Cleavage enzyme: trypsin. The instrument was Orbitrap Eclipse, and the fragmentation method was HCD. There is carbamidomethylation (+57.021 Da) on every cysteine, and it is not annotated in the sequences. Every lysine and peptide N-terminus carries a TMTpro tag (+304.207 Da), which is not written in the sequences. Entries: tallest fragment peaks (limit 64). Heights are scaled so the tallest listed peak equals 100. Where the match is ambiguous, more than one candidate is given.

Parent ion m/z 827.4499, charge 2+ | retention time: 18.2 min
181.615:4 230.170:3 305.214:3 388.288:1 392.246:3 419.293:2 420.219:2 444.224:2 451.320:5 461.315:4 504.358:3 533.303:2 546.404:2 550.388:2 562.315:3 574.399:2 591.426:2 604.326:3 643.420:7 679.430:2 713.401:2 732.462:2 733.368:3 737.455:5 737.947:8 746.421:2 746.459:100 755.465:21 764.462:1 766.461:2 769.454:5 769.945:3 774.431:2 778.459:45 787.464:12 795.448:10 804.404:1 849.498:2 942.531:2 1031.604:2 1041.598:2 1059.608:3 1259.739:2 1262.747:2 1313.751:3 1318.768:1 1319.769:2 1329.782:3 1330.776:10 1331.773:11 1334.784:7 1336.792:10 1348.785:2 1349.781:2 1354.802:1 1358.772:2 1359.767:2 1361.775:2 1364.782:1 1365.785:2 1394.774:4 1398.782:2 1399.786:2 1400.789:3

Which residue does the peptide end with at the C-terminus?
That is lysine (K).

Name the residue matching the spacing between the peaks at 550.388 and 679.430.
The match is glutamate (E): gap 129.042, residue mass 129.043.

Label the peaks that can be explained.
tag ion (305.214); y1 (451.320); b1 (461.315); a2 (546.404); y2 (550.388); b2 (574.399); b3-H3PO4 (643.420); y3 (679.430); a3 (713.401); y4 (766.461); parent-H3PO4++ (778.459); parent-CH4SO++ (795.448); y5-CH4SO (849.498)

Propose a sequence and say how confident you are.
RLS[Phospho]M[Oxidation]SEVK
Assignment confidence: 0.98

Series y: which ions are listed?
y1, y2, y3 and y4.